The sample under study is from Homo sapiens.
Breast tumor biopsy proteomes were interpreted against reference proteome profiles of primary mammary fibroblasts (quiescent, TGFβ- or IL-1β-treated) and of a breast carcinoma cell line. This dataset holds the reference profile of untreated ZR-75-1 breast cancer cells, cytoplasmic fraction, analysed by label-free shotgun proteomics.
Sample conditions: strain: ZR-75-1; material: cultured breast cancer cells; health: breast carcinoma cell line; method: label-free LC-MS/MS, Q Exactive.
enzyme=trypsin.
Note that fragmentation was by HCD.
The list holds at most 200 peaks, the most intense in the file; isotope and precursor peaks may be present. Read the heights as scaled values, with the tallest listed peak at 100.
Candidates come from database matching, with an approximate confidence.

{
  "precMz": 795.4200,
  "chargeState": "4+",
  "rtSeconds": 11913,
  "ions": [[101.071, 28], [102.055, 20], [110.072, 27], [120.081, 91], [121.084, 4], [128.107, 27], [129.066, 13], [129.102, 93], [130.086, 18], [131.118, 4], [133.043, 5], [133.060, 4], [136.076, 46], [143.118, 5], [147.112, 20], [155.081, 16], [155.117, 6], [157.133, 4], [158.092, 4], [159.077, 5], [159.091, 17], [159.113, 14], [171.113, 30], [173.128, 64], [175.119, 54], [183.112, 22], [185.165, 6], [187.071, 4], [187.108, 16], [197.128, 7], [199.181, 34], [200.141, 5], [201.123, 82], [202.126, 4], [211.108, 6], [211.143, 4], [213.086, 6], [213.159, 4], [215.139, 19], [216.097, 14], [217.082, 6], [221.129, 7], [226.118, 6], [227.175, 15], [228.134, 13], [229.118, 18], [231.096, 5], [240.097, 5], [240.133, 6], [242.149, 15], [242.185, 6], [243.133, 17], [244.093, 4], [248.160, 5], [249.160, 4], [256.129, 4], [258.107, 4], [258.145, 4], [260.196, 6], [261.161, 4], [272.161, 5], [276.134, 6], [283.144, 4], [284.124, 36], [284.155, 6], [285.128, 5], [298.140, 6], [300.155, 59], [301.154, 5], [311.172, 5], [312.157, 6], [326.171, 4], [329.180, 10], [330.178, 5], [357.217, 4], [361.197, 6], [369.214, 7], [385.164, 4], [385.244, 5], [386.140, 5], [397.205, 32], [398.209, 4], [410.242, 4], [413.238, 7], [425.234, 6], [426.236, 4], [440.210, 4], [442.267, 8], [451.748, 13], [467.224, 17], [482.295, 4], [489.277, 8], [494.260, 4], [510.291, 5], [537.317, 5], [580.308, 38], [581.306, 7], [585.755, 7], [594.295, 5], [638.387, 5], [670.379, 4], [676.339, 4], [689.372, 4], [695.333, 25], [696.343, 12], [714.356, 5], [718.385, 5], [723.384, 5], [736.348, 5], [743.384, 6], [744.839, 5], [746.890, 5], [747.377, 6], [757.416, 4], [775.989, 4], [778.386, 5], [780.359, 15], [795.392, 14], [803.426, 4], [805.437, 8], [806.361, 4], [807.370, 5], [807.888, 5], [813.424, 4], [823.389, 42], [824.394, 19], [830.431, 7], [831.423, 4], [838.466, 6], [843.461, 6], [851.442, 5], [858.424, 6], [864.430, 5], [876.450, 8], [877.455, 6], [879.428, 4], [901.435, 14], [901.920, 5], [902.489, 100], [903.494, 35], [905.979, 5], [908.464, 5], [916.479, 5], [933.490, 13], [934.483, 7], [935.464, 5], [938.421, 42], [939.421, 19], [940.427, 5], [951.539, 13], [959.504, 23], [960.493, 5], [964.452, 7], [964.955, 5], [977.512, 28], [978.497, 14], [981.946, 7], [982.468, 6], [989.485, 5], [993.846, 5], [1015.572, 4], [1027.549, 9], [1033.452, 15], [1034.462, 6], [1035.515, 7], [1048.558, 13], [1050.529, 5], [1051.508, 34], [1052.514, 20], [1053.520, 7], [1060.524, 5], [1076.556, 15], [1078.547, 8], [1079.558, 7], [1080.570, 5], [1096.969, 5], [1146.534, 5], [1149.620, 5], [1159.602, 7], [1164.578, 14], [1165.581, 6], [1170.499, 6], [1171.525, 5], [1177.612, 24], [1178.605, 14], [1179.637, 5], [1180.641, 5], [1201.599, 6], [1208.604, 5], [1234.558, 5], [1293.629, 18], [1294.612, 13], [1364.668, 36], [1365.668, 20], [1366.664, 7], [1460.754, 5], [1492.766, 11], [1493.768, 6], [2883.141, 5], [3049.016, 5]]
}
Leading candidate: VTFSGLRDTVTPGELLKAEIIDQDLYER
Confidence: 0.99
Molecular formula: C141H228N36O47
Calculated mass: 3177.6558 Da
Precursor error: -1.5 ppm
Bonds covered: 18 of 27
Organism: Homo sapiens
Fragment annotation: imm Q at 101.071, imm E at 102.055, imm F at 120.081, imm F 13C at 121.084, imm Y at 136.076, internal-GL-CO at 143.118, internal-PG at 155.081, y1-NH3 at 158.092, internal-GE-CO at 159.077, internal-GL at 171.113, a2 at 173.128, y1 at 175.119, b2-H2O at 183.112, internal-GE at 187.071, internal-LL-CO at 199.181, internal-KA at 200.141, b2 at 201.123, b2 13C at 202.126, internal-EL-CO at 215.139, internal-DQ-CO at 216.097, internal-DT at 217.082, internal-LL at 227.175, internal-ID at 229.118, internal-SGL-H2O at 240.133, internal-LK at 242.185, internal-EL at 243.133, internal-DQ at 244.093, internal-TPG at 256.129, internal-SGL at 258.145, internal-PGE at 284.124, internal-PGE 13C at 285.128, internal-GEL at 300.155, internal-KAE-H2O at 311.172, internal-KAE at 329.180, b3-H2O at 330.178, internal-PGEL at 397.205, internal-PGEL 13C at 398.209, internal-GELL at 413.238, internal-LKAE at 442.267, y3 at 467.224, internal-PGELL at 510.291, y4 at 580.308, internal-PGELLK at 638.387, y5 at 695.333, y5 13C at 696.343, y12^2 at 746.890, y13^2 at 803.426, y6-NH3 at 806.361, y6 at 823.389, y6 13C at 824.394, y14-NH3^2 at 851.442, b8 at 876.450, b8 13C at 877.455, y7 at 938.421, y7 13C at 939.421, y7 13C2 at 940.427, b9-H2O at 959.504, b9-NH3 at 960.493, b9 at 977.512, y8 at 1051.508, y8 13C at 1052.514, y8 13C2 at 1053.520, b10 at 1076.556, a11 at 1149.620, b11-H2O at 1159.602, y9 at 1164.578, y9 13C at 1165.581, b11 at 1177.612, b11 13C at 1178.605, y10 at 1293.629, y11 at 1364.668, y11 13C at 1365.668, y11 13C2 at 1366.664, b14 at 1460.754, y12 at 1492.766, y12 13C at 1493.768